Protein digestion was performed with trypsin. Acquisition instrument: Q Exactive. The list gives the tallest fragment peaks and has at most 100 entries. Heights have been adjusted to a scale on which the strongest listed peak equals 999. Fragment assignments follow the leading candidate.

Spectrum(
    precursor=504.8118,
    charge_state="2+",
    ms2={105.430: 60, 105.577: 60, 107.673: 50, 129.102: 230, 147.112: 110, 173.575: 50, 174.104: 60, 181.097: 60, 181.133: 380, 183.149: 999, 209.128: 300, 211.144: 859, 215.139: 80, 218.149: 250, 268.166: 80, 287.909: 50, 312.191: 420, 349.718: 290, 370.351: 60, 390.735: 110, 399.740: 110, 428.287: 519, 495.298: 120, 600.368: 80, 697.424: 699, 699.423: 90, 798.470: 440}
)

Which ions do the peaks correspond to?
ion	m/z
y1 +K	147.112
y2 +A	218.149
y4 +PI	428.287
y6 +AT	600.368
y7 +P	697.424
y8 +T	798.470
y8²⁺	399.740
b2 +PL	211.144
b3 +T	312.191
y1-H2O	129.102
y8-H2O²⁺	390.735
a2	183.149
internal LT	215.139

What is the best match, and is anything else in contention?
PLTPATPIAK (fairly confident)